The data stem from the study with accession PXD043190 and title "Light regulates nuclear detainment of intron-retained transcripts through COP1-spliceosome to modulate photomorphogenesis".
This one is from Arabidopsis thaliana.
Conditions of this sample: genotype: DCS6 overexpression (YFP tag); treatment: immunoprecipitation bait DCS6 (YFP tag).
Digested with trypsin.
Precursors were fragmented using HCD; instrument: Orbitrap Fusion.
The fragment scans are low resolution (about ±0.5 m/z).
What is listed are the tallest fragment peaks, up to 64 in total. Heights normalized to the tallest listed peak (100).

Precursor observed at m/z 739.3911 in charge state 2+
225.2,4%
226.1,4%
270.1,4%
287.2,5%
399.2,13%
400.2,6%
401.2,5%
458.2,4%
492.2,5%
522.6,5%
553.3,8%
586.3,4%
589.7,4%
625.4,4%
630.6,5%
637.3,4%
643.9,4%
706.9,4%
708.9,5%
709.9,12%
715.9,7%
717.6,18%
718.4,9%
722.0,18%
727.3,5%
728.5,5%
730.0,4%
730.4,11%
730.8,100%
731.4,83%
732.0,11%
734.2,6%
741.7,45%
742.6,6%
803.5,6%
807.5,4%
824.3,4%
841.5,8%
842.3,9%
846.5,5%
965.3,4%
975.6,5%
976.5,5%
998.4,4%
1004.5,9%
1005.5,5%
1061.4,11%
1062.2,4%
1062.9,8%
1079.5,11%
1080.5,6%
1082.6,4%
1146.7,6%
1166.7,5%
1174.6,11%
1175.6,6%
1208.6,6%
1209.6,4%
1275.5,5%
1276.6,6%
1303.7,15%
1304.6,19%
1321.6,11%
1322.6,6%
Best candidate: RLENTLNYGLER (prob. 99%)
Formula: C63H104N20O21
Identified fragments: 270.1 (b2); 287.2 (y2-NH3); 399.2 (b3); 586.3 (a5); 637.3 (y5); 727.3 (b6); 730.8 (precursor-H2O++); 734.2 (y6-NH3); 824.3 (b7-NH3); 841.5 (b7); 1004.5 (b8); 1005.5 (b8 13C); 1061.4 (b9); 1062.2 (b9 13C); 1079.5 (y9); 1080.5 (y9 13C); 1146.7 (a10); 1174.6 (b10); 1175.6 (b10 13C); 1208.6 (y10); 1209.6 (y10 13C); 1303.7 (b11); 1304.6 (y11-NH3); 1321.6 (y11); 1322.6 (y11 13C)